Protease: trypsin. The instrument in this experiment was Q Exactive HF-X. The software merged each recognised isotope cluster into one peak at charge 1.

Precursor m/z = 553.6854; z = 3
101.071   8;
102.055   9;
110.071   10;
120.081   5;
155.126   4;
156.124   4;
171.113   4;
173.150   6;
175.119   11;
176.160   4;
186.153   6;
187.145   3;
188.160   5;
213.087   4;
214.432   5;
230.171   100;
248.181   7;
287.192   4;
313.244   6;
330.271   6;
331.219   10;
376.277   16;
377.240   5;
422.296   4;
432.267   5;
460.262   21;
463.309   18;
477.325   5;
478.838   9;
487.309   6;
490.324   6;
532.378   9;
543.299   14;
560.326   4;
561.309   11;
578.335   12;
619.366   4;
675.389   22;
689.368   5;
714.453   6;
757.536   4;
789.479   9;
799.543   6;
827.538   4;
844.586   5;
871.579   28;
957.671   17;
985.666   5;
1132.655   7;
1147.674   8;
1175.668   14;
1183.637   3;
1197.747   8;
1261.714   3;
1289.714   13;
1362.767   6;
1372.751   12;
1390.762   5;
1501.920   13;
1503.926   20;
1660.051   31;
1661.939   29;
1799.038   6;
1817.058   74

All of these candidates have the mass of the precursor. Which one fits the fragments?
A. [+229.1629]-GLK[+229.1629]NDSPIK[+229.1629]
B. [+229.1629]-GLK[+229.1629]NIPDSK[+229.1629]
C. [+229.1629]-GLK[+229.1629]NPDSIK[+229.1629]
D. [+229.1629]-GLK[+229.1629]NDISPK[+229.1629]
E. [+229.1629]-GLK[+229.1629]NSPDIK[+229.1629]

Pick B, [+229.1629]-GLK[+229.1629]NIPDSK[+229.1629]. Matched ions (b and y): 4 for A, 7 for B, 4 for C, 4 for D and 4 for E.

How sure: very strong, 99%
Annotated peaks:
230.171 whole tag
287.192 b1
376.277 y1
463.309 y2
560.326 y3-H2O
561.309 y3-NH3
578.335 y3
675.389 y4
757.536 b3
871.579 b4